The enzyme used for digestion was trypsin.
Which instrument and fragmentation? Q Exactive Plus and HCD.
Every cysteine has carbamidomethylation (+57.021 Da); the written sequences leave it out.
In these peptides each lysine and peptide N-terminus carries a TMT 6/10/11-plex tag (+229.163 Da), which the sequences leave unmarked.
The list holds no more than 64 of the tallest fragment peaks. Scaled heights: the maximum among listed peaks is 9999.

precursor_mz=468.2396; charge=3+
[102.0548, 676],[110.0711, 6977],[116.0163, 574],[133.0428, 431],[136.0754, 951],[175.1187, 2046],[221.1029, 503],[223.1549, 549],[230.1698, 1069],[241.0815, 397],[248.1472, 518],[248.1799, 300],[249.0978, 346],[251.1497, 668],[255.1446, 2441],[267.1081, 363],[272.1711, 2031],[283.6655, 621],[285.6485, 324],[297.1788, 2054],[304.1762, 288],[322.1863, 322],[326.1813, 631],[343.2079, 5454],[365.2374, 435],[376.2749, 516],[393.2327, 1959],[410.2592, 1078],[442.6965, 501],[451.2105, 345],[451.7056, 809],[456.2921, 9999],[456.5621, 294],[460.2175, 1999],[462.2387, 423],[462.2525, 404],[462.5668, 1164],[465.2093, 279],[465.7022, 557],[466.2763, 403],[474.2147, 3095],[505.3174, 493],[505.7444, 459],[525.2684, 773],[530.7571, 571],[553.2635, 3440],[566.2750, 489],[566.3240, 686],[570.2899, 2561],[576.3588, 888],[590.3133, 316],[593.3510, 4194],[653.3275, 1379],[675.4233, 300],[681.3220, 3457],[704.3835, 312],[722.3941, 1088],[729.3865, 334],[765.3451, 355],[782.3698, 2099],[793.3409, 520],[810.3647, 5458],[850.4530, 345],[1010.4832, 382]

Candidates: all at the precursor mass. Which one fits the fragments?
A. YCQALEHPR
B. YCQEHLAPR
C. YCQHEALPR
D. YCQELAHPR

YCQEHLAPR (B).

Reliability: high
Peaks accounted for:
- 175.12: y1
- 272.17: y2
- 343.21: y3
- 456.29: y4
- 593.35: y5
- 297.18: y5 2+
- 722.39: y6
- 850.45: y7
- 1010.48: y8
- 505.74: y8 2+
- 393.23: b1
- 553.26: b2
- 681.32: b3
- 810.36: b4
- 474.21: b5 2+
- 530.76: b6 2+
- 566.28: b7 2+
- 255.14: y2-NH3
- 326.18: y3-NH3
- 704.38: y6-H2O
- 793.34: b4-NH3
- 465.21: b5-H2O 2+
- 465.70: b5-NH3 2+
- 365.24: a1
- 525.27: a2
- 653.33: a3
- 782.37: a4
- 462.24: parent-H2O 3+
- 462.57: parent-NH3 3+
- 223.15: internal HL-CO
- 249.10: internal EH-H2O
- 251.15: internal HL
- 267.11: internal EH
- 322.19: internal HLA
- 102.05: imm(E)
- 110.07: imm(H)
- 133.04: imm(C(cam))
- 136.08: imm(Y)
- 230.17: cleaved tag
Looks chimeric with: HQAYVAEK (3+, m/z 468.60): y1 376.27, y2 505.32, b3 566.32, y3 576.36, y4 675.42, b4 729.39